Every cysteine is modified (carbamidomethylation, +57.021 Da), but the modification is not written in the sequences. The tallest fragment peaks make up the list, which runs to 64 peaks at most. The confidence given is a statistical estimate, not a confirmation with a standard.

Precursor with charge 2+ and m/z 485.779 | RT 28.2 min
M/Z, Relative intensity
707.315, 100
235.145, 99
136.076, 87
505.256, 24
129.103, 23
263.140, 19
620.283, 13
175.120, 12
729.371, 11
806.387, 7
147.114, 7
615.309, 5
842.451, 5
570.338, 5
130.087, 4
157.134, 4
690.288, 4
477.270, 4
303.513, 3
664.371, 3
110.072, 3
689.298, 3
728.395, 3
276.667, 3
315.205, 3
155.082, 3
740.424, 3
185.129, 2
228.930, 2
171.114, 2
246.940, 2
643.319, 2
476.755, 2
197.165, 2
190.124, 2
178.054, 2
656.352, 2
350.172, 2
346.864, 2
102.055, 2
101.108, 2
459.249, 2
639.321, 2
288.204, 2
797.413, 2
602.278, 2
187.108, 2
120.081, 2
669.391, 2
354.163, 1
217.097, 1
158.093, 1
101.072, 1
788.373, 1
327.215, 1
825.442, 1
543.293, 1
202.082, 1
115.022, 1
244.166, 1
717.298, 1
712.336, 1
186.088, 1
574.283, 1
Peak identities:
- 101.108: a1
- 129.103: y1-H2O
- 130.087: y1-NH3
- 147.114: y1
- 315.205: y3
- 477.270: precursor-NH3^2
- 543.293: y5
- 639.321: b5-NH3
- 656.352: b5
- 712.336: y6-NH3
- 729.371: y6
- 825.442: y7-NH3
- 842.451: y7
Rank 1: KIWNNPAK 90%
Bonds covered: 5 of 7 | Source protein: acetate--CoA ligase (acsA, A0ABT6TID4) | Stretches of unproven order: P6-A7

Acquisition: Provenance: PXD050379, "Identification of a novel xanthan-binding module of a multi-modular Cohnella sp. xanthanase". This sample is of Cohnella sp. origin. Sample details: strain: 56 VKM B-36720; genome: JAZDQE000000000; material: culture supernatant (secretome); extract: in-gel tryptic digest. The proteins were cleaved with trypsin. Tandem mass spectra were obtained on Q Exactive HF by means of HCD fragmentation.